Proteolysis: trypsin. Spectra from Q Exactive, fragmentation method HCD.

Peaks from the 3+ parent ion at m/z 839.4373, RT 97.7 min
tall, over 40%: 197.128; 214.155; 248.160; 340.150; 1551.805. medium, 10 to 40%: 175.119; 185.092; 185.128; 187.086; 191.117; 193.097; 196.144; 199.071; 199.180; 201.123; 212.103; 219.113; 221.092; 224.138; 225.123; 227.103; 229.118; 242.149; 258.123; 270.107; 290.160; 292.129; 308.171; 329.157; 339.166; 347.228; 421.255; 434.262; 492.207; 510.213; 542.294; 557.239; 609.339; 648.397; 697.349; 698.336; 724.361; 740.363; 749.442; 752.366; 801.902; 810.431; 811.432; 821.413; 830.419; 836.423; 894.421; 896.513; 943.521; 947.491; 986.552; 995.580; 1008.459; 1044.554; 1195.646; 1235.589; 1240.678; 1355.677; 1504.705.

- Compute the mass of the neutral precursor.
  First m/z − 1.00728, then × 3: 2515.290 Da.

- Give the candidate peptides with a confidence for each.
  QLDSTIGIHPVC(cam)AEVFTTLSVTK [99%]

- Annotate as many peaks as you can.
  248.16 y_2, 347.23 y_3, 434.26 y_4, 648.40 y_6, 749.44 y_7, 896.51 y_8, 995.58 y_9, 1195.65 y_11, 1355.68 y_12, 1551.81 y_14, 986.55 y_18++, 242.15 b_2, 836.42 y_15-NH3++, 224.14 b_2-H2O, 225.12 b_2-NH3, 339.17 b_3-H2O, 340.15 b_3-NH3, 697.35 b_7-H2O, 698.34 b_7-NH3, 810.43 b_8-H2O, 811.43 b_8-NH3, 947.49 b_9-H2O, 1044.55 b_10-H2O, 1504.71 b_14-NH3, 752.37 b_14-H2O++, 801.90 b_15-H2O++, 214.16 a_2, 197.13 int PV, 201.12 int LS, 229.12 int LD, 308.17 int GIH, 421.26 int IGIH, 557.24 int PVC(cam)AE

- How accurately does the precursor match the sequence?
  Referenced to the computed m/z of 839.4404, the error is -3.6 ppm.

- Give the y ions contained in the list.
  y2, y3, y4, y6, y7, y8, y9, y11, y12, y14 and y18.

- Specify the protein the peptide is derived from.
  Thioredoxin reductase 1, cytoplasmic (TXNRD1, Q16881), residues 614 to 636.

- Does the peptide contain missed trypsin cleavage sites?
  The peptide contains none.